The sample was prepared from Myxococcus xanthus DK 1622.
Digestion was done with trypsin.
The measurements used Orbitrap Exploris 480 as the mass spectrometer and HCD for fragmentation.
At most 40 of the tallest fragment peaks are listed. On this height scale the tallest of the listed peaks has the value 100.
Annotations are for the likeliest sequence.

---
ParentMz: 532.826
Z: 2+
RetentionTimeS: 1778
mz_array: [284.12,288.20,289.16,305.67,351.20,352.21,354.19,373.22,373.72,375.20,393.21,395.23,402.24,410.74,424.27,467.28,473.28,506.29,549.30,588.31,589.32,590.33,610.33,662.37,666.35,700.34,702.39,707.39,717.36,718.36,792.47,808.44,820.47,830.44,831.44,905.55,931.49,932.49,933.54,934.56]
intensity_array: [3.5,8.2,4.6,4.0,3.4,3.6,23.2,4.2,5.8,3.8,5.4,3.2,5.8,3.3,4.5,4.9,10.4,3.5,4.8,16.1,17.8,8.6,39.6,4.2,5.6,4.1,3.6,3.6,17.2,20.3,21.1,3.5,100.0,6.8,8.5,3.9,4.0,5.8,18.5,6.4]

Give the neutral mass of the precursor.
1063.637 Da, the result of (m/z minus 1.00728) times 2.

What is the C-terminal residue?
Leucine or isoleucine, L/I.

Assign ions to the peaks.
b4 = 424.27 | b6 +GE = 610.33 | b6(2+) = 305.67 | b7 +P = 707.39 | b7(2+) = 354.19 | b8 +L = 820.47 | b8(2+) = 410.74 | b9 +L = 933.54 | b9(2+) = 467.28 | a8 = 792.47 | a9 = 905.55 | internal GEP = 284.12

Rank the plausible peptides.
RPAVGEPLLL
Probability: 0.95

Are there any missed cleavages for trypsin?
Missed cleavages: none.

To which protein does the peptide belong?
DNA-directed RNA polymerase subunit beta' (rpoC, Q1D7U2), residues 1289 to 1298.

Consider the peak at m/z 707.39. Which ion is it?
m/z 707.39 is b7: the first 7 residues (RPAVGEP), charge 1+.